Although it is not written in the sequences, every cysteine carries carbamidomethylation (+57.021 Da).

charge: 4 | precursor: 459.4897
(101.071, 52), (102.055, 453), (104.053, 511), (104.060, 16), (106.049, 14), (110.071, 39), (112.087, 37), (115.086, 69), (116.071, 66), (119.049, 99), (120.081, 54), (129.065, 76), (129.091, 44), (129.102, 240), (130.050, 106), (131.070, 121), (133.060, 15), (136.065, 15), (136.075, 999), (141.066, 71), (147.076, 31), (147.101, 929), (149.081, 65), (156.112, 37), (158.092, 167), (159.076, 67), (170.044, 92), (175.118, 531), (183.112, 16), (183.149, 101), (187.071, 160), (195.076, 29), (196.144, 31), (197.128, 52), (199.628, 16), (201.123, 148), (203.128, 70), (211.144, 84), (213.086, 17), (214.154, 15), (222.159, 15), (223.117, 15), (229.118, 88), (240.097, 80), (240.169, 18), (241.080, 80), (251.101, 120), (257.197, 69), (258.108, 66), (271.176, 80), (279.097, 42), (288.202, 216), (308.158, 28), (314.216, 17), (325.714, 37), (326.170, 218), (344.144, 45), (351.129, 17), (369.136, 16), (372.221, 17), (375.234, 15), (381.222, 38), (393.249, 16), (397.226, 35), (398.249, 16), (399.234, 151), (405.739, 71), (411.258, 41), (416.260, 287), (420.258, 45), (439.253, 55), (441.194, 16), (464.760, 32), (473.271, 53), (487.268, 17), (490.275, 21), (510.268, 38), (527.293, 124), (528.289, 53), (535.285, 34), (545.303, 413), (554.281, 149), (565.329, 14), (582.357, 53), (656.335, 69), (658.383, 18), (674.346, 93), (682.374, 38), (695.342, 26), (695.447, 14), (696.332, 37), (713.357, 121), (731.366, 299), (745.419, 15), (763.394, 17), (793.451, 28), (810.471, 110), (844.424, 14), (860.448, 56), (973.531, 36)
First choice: KKPLDIDYMGEEQLR
Conf.: 99%
Alternatives: none close
Modifications: none
Chemical formula: C80H131N21O26S
Calculated mass: 1833.9295 Da
Explained intensity: 69%
Bonds covered: 11 of 14
Source protein: Troponin T, slow skeletal muscle (TNNT1, P13805)
Protein's organism: Homo sapiens
Observed mass: 1833.930 Da
Order not fixed by the main ion series: P3-D5
Matched peaks:
mz,ion
101.07,immonium Q
102.06,immonium E
104.05,immonium M
112.09,immonium R-NH3
129.10,b2++
136.08,immonium Y
158.09,y1-NH3
159.08,internal GE-CO
175.12,y1
183.15,internal PL-CO
187.07,internal GE
201.12,internal LD-CO
211.14,internal PL
229.12,internal LD
240.10,internal EQ-H2O
240.17,b2-NH3
251.10,internal DY-CO
257.20,b2
258.11,internal EQ
271.18,y2-NH3
279.10,internal DY
288.20,y2
326.17,internal PLD
344.14,internal DID
397.23,b7-NH3++
398.25,y3-H2O
399.23,y3-NH3
405.74,b7++
416.26,y3
439.25,internal PLDI
487.27,b8++
527.29,y4-H2O
545.30,y4
554.28,b14+++
565.33,b5-NH3
582.36,b5
656.34,y5-H2O
674.35,y5
695.45,b6
713.36,y6-H2O
731.37,y6
793.45,b7-NH3
810.47,b7
973.53,b8

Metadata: The biological source of the sample is Homo sapiens. Recorded for this sample: material: normal palmar fascia explant tissue; clinical group: normal (carpal tunnel surgery control). The peptides result from digestion with trypsin. Data were collected on Q Exactive.